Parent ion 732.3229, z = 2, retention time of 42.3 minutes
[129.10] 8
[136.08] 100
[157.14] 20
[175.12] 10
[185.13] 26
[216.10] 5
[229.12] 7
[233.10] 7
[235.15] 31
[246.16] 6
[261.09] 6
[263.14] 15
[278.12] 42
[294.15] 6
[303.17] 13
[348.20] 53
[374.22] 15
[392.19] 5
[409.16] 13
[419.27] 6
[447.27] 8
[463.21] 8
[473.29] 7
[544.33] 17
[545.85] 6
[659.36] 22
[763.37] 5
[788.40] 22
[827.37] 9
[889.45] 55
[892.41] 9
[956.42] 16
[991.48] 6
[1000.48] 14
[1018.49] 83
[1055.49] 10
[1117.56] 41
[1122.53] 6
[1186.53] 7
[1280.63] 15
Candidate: YNMVEFQEEM[Oxidation]K
Reliability: confident
PTMs: oxidation on M10; Elemental formula: C63H94N14O22S2; Calculated mass: 1462.6109 Da; Share of listed intensity explained: 31%; Order not shown by the fragments: Y1-N2, F6-E9, M10-K11
Interpreted peaks: y1-H2O = 129.10 | imm(Y) = 136.08 | b2-NH3 = 261.09 | b2 = 278.12 | y2 = 294.15 | b3 = 409.16 | y6 = 827.37 | y7-CH4SO = 892.41 | y7 = 956.42 | y8-CH4SO = 991.48 | y8 = 1055.49 | y9-CH4SO = 1122.53 | y9 = 1186.53
Further peaks fit a co-eluting peptide: ALYVETEDAVQAR, 2+, precursor 732.88. Ions: y1 = 175.12 | b2 = 185.13 | y2 = 246.16 | b3 = 348.20 | y3 = 374.22 | b4 = 447.27 | y4 = 473.29 | y5 = 544.33 | y6 = 659.36 | y7 = 788.40 | y8 = 889.45 | y9 = 1018.49 | y10 = 1117.56 | y11 = 1280.63

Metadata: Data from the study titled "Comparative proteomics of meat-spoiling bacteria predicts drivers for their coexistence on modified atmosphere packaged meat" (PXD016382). Conditions of this sample: material: bacterial cells; medium: meat simulation medium; time: exponential growth phase. Proteins were proteolysed with trypsin. The fragmentation method was HCD, and the measurements were made on Q Exactive HF-X.